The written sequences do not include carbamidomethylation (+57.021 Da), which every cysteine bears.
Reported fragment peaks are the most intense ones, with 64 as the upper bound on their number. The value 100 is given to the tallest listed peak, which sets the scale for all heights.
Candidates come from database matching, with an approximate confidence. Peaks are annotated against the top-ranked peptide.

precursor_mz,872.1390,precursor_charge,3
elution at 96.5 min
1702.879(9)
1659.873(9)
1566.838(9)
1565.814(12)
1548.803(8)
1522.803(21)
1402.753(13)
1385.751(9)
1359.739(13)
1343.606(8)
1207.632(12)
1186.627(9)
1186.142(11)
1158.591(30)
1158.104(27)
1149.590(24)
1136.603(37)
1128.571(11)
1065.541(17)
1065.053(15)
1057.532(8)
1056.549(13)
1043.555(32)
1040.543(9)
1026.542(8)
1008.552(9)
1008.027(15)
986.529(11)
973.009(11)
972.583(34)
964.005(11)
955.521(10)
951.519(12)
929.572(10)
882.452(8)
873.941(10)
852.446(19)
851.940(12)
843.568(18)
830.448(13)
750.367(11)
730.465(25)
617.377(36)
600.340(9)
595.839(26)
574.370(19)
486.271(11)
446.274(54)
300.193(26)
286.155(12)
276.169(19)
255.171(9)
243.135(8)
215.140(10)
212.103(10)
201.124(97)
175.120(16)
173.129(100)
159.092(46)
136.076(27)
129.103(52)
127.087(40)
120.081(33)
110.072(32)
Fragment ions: 110.072 imm. H | 136.076 imm. Y | 159.092 imm. W | 173.129 a2 | 175.120 y1 | 201.124 b2 | 215.140 int LT | 243.135 int EL | 276.169 y2 | 286.155 int VW | 300.193 b3 | 446.274 y4 | 486.271 b4 | 600.340 y5-NH3 | 617.377 y5 | 730.465 y6 | 851.940 y14^2+ | 852.446 y14^2+ isotope | 964.005 y17-NH3^2+ | 972.583 y8 | 1008.027 y18^2+ | 1056.549 y19-NH3^2+ | 1065.053 y19^2+ | 1149.590 y20-NH3^2+ | 1158.104 y20^2+ | 1207.632 y21^2+ | 1385.751 y12-NH3 | 1402.753 y12 | 1548.803 y13-NH3 | 1565.814 y13 | 1702.879 y14
Rank 1: SLVWNAGALHYSDEVELIK[+43.0058]GLTR
Posterior probability: 90%
Molecular formula: C117H184N32O36; Theoretical neutral mass: 2613.3551 Da; Mass error: +15.3 ppm; Intensity explained: 58%; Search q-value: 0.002; Protein match: Collagen alpha-1(VI) chain (LOC110091157, A0A6J0VGY4); Position in protein: 87-109; Taxon: Pogona vitticeps

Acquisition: The study's record names Anolis carolinensis and Pogona vitticeps. Sample details: material: back skin. Proteins were proteolysed with trypsin. Setup: Orbitrap Exploris 480, HCD.